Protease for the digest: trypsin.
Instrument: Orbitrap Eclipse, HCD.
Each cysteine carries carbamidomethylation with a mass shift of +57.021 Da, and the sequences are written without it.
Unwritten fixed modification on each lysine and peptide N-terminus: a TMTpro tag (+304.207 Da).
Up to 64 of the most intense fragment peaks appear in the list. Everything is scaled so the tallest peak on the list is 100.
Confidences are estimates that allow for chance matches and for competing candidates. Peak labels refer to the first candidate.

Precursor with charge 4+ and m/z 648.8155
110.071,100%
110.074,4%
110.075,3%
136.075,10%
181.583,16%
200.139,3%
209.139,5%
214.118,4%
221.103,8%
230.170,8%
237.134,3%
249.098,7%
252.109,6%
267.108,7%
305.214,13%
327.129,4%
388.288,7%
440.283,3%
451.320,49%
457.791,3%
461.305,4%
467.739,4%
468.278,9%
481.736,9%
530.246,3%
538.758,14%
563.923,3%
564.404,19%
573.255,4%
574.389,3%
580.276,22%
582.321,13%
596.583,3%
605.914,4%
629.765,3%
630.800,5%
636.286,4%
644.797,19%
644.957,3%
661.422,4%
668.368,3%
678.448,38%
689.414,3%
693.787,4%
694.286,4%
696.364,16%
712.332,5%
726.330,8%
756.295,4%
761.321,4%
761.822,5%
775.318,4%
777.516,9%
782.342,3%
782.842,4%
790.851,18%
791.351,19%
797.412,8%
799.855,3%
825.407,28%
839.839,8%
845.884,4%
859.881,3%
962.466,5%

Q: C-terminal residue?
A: Lysine, written K.

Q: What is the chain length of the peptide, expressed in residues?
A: 15 amino acid residues.

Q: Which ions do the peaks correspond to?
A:
y_1 +K: 451.320
y_2 +I: 564.404
y_3 +N: 678.448
y_4 +V: 777.516
y_5²⁺ +H: 457.791
y_8²⁺ +EYE: 668.368
b_1 +Y: 468.278
b_2 +N: 582.321
b_3 +N: 696.364
b_4 +E: 825.407
b_5 +H: 962.466
b_5²⁺: 481.736
b_6²⁺ +N: 538.758
b_8²⁺ +T(ph)E: 693.787
b_9²⁺ +Y: 775.318
b_10²⁺ +E: 839.839
b_11³⁺ +H: 605.914
y_3-NH3: 661.422
b_6-NH3²⁺: 530.246
b_7-H3PO4²⁺: 580.276
b_8-H3PO4²⁺: 644.797
b_9-H3PO4²⁺: 726.330
b_10-H3PO4²⁺: 790.851
a_1: 440.283
a_4: 797.412
internal-HV-CO: 209.139
internal-VN: 214.118
internal-HV: 237.134
internal-EH-H2O: 249.098
internal-HN: 252.109
internal-EH: 267.108
Imm-H: 110.071
Imm-Y: 136.075
intact tag: 305.214
b_8²⁺ 13C: 694.286
b_10-H3PO4²⁺ 13C: 791.351

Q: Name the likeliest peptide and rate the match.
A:
1. YNNEHNT(ph)EYEHVNIK (near certain)

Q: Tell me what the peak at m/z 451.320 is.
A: Peak at m/z 451.320, assigned y_1: the last residue (K), charge 1+.

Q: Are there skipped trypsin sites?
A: There are none.

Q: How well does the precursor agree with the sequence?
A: Referenced to the computed m/z of 648.8148, the error is +1.0 ppm.

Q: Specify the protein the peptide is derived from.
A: Chloroquine resistance marker protein (PF3D7_1343800, C0H5G6), residues 7527 to 7541.